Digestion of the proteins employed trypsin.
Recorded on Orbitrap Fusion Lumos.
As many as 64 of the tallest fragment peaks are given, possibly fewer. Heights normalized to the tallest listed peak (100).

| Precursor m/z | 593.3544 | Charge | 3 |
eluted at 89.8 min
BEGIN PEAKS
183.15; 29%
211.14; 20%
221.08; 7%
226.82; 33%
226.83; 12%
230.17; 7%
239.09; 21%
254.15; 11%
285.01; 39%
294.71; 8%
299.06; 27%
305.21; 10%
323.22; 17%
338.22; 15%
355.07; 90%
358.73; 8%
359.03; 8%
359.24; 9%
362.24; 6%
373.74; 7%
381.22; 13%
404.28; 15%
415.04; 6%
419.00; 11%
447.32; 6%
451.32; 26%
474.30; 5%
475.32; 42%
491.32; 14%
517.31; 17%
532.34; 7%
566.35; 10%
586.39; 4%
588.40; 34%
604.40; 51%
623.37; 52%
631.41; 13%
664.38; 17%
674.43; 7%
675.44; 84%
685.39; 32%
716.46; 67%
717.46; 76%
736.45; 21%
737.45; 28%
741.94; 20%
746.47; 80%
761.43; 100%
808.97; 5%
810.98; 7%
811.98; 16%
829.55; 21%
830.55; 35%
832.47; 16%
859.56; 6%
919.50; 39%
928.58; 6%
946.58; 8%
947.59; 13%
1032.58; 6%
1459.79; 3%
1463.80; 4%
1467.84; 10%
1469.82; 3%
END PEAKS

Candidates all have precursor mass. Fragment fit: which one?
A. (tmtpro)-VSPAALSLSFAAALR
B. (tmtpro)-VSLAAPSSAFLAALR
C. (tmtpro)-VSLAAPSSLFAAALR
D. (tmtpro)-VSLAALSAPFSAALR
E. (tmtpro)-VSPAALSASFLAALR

Final answer: D, (tmtpro)-VSLAALSAPFSAALR. For the b and y ions, the match counts are 3 for A, 7 for B, 7 for C, 15 for D and 3 for E.

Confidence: 0.99
Ion assignments: 305.21 is cleaved tag, 359.24 is y3, 381.22 is y7(2+), 404.28 is b1, 491.32 is b2, 517.31 is y5, 586.39 is b3-18, 604.40 is b3, 664.38 is y6, 675.44 is b4, 746.47 is b5, 761.43 is y7, 832.47 is y8, 859.56 is b6, 919.50 is y9, 928.58 is b7-18, 946.58 is b7, 1032.58 is y10
Probably mixed in: (tmtpro)-GLLQLPILGDK(tmtpro), charge 3, m/z 592.38; its peaks: 451.32 is y1, 475.32 is b2, 566.35 is y2, 588.40 is b3, 623.37 is y3, 716.46 is b4, 736.45 is y4, 829.55 is b5